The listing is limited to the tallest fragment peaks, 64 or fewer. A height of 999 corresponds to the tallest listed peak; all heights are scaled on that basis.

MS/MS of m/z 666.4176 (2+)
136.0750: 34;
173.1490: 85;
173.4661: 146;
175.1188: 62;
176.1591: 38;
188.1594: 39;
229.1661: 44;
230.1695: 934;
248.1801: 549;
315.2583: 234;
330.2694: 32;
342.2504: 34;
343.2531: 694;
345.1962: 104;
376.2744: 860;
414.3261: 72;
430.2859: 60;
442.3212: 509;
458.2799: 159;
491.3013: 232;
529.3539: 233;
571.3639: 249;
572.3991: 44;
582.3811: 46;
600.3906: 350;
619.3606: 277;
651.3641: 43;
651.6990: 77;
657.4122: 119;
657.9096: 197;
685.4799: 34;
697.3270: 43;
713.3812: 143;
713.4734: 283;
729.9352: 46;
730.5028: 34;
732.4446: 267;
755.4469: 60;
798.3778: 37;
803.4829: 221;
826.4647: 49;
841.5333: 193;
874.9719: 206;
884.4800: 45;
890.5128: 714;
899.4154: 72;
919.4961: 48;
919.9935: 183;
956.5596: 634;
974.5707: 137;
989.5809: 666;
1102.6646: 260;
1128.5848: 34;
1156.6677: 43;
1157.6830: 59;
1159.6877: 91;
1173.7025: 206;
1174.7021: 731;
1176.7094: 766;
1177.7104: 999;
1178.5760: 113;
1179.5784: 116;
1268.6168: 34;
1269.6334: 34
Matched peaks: {"376.2744": "y1 +K[TMT6plex]", "491.3013": "y2 +D", "619.3606": "y3 +Q", "732.4446": "y4 +L", "803.4829": "y5 +A", "890.5128": "y6 +S", "989.5809": "y7 +V", "343.2531": "b1 +[TMT6plex]-L", "442.3212": "b2 +V", "529.3539": "b3 +S", "600.3906": "b4 +A", "713.4734": "b5 +L", "841.5333": "b6 +Q", "956.5596": "b7 +D", "582.3811": "b4-H2O", "315.2583": "a1", "414.3261": "a2", "572.3991": "a4", "685.4799": "a5", "657.4122": "precursor-H2O²⁺", "657.9096": "precursor-NH3²⁺", "230.1695": "tag ion"}
Candidate: [TMT6plex]-LVSALQDK[TMT6plex] [99%]
PTMs: a TMT 6/10/11-plex tag on the N-terminus and a TMT 6/10/11-plex tag on K8
Theoretical neutral mass: 1330.8226 Da
Precursor error: -1.5 ppm
Matched intensity: 55%
Cleavages seen: 7 of 7
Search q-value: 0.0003

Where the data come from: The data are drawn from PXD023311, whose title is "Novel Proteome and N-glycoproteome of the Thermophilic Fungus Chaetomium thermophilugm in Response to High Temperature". The biological material was derived from Thermochaetoides thermophila. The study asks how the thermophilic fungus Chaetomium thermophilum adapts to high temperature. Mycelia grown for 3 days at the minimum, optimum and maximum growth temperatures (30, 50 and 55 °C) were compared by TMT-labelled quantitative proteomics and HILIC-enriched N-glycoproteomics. Sample details: strain: CGMCC 3.17990; material: mycelium; medium: CCM medium; time: 3 days growth; temperature: 30, 50 and 55 °C mixed in one TMT set; fraction: 12. The proteins underwent trypsin digestion. The measurements used Q Exactive Plus as the mass spectrometer and HCD for fragmentation.